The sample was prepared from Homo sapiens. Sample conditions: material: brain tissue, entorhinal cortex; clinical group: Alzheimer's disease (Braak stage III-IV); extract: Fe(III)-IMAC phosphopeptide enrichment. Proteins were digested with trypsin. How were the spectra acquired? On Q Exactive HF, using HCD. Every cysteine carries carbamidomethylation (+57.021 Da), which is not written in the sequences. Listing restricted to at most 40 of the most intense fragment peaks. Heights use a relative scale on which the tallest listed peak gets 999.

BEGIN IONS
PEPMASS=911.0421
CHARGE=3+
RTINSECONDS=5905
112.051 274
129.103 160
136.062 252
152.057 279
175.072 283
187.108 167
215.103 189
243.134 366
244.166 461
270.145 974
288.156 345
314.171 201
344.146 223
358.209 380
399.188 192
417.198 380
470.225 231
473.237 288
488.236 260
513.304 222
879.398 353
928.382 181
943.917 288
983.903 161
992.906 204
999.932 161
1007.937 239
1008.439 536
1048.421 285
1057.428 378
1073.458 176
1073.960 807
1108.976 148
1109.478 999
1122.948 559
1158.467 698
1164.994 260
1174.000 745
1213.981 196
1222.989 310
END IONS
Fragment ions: 244.17 = y(2) | 358.21 = y(3) | 473.24 = y(4) | 175.07 = b(2) | 288.16 = b(3) | 417.20 = b(4) | 488.24 = b(5) | 129.10 = y(1)-H2O | 1007.94 = y(17)-H3PO4 2+ | 1048.42 = y(17)-NH3 2+ | 1073.46 = y(18)-H3PO4 2+ | 1108.98 = y(19)-H3PO4 2+ | 1213.98 = y(20)-NH3 2+ | 270.15 = b(3)-H2O | 399.19 = b(4)-H2O | 470.23 = b(5)-H2O | 314.17 = IEA internal | 344.15 = IDD internal | 1008.44 = y(17)-H3PO4 2+ M+1
Proposed peptide: SSIEAMEESDRPCEIS(+79.97)EIDDNPK - 80%; alternatively SSIEAMEES(+79.97)DRPCEISEIDDNPK - 5%
Too few site-determining ions to place the modification firmly.
Taxon: Homo sapiens; Observed mass: 2730.104 Da